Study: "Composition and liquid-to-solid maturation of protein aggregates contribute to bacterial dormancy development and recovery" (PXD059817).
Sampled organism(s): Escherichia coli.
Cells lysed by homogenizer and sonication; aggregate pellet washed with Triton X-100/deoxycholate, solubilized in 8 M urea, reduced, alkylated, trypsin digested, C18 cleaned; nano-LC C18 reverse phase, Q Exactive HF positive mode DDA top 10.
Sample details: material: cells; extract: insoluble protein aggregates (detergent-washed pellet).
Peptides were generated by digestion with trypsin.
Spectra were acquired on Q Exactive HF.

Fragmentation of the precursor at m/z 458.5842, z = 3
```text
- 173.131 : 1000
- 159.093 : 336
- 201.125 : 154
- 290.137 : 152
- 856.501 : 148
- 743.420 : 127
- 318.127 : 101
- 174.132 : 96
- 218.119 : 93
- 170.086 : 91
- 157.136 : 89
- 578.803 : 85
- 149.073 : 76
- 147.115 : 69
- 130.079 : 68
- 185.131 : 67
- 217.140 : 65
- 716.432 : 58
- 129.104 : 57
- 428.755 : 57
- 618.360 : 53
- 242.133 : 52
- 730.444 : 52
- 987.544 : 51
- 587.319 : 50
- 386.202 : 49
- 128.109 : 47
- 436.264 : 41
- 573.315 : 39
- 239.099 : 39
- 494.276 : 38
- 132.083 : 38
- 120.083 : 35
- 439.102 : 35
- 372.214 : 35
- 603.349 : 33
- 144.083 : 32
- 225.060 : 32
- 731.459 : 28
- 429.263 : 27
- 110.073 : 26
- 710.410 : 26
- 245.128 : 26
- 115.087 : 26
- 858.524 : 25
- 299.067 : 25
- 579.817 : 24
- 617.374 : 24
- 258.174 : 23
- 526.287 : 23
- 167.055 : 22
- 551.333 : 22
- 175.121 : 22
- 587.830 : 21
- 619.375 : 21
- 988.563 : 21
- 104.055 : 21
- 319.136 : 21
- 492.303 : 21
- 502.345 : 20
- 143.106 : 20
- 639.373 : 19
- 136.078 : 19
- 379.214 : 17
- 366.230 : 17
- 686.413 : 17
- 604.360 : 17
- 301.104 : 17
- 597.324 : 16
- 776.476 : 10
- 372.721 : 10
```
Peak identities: 104.055 = Imm-M | 110.073 = Imm-H | 120.083 = Imm-F | 147.115 = y1 | 159.093 = Imm-W | 173.131 = a2 | 201.125 = b2 | 318.127 = int WM | 372.214 = y7++ | 428.755 = y8++ | 494.276 = y9++ | 573.315 = y5 | 578.803 = b10++ | 587.319 = y10++ | 743.420 = y7 | 856.501 = y8 | 987.544 = y9
Top candidate: SIWMIGLHAFAK
Estimated probability: 0.99
Modifications: none
Elemental formula: C66H100N16O14S
Precursor mass error: -1.3 ppm
Matched intensity: 53%
Cleavages seen: 7 of 11
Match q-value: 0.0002
Neutral mass: 1372.731 Da
Residues whose order the peaks leave open: S1-I2, G6-L7, H8-F10